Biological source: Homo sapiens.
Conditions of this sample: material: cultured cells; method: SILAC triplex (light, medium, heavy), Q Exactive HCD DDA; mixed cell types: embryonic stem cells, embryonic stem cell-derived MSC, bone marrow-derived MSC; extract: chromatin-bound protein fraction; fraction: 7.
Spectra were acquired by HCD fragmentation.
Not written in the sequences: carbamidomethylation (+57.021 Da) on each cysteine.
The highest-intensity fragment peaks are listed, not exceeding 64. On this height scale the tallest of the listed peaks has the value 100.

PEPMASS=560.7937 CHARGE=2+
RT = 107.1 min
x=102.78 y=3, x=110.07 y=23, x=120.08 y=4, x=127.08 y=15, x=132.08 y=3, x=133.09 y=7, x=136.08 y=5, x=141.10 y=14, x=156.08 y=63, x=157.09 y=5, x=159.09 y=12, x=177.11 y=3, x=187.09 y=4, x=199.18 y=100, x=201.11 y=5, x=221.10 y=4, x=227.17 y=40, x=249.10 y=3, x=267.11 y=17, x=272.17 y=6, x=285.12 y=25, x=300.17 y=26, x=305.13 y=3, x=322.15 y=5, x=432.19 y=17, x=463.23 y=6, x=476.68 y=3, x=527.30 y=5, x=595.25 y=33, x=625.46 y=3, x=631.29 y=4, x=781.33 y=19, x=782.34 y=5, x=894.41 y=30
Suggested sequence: LILWYFEH (prob. 99%)
Modifications: none
Chemical formula: C58H77N11O12
Protein: CCAAT/enhancer-binding protein zeta (CEBPZ, Q03701)
Species: Homo sapiens
Observed mass: 1119.573 Da
Order not shown by the fragments: none
Ions assigned: 156.08 y1; 285.12 y2; 432.19 y3; 595.25 y4; 781.33 y5; 894.41 y6; 227.17 b2; 267.11 y2-H2O; 199.18 a2; 272.17 internal LW-CO; 300.17 internal LW; 463.23 internal LWY; 110.07 immonium H; 120.08 immonium F; 136.08 immonium Y; 159.09 immonium W